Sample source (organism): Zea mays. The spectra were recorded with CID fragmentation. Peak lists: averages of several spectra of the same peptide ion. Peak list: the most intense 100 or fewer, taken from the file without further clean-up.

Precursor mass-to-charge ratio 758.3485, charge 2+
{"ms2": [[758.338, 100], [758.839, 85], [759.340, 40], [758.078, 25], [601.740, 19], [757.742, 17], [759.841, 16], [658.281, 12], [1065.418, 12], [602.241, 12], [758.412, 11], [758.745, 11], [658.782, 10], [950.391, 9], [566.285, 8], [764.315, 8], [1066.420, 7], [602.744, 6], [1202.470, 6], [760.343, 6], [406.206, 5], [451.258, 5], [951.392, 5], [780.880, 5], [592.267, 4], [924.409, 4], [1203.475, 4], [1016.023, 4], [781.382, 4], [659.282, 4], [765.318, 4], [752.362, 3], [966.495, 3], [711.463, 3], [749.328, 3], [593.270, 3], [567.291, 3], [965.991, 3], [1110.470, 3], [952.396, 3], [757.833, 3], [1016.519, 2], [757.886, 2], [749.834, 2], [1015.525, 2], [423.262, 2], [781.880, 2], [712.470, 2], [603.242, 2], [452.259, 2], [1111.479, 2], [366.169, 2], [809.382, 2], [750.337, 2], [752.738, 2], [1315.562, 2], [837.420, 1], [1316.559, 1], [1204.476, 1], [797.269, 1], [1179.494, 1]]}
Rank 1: SIIHDWGDADC[+57.0215]VK
ID confidence: high, 99%
Modified residues: carbamidomethylation on C11
Share of listed intensity explained: 80%
Residues the ladder does not order: S1-I2, A9-D10, C11-K13
Assignments: 406.206 is y3 +C[+57.0215]VK, 592.267 is y5 +AD, 764.315 is y7 +GD, 950.391 is y8 +W, 1065.418 is y9 +D, 1202.470 is y10 +H, 601.740 is y10 2+, 1315.562 is y11 +I, 658.281 is y11 2+, 451.258 is b4, 566.285 is b5 +D, 752.362 is b6 +W, 809.382 is b7 +G, 924.409 is b8 +D, 1110.470 is b10 +AD, 423.262 is a4, 781.382 is a7, 749.328 is precursor-H2O 2+, 758.338 is precursor 2+, 366.169 is internal IHD, 452.259 is b4 isotope, 567.291 is b5 isotope, 593.270 is y5 isotope, 602.241 is y10 2+ isotope, 602.744 is y10 2+ 2nd isotope, 603.242 is y10 2+ 3rd isotope, 658.782 is y11 2+ isotope, 659.282 is y11 2+ 2nd isotope, 749.834 is precursor-H2O 2+ isotope, 750.337 is precursor-H2O 2+ 2nd isotope, 758.839 is precursor 2+ isotope, 759.340 is precursor 2+ 2nd isotope, 759.841 is precursor 2+ 3rd isotope, 765.318 is y7 isotope, 951.392 is y8 isotope, 952.396 is y8 2nd isotope, 1066.420 is y9 isotope, 1111.479 is b10 isotope, 1203.475 is y10 isotope, 1204.476 is y10 2nd isotope, 1316.559 is y11 isotope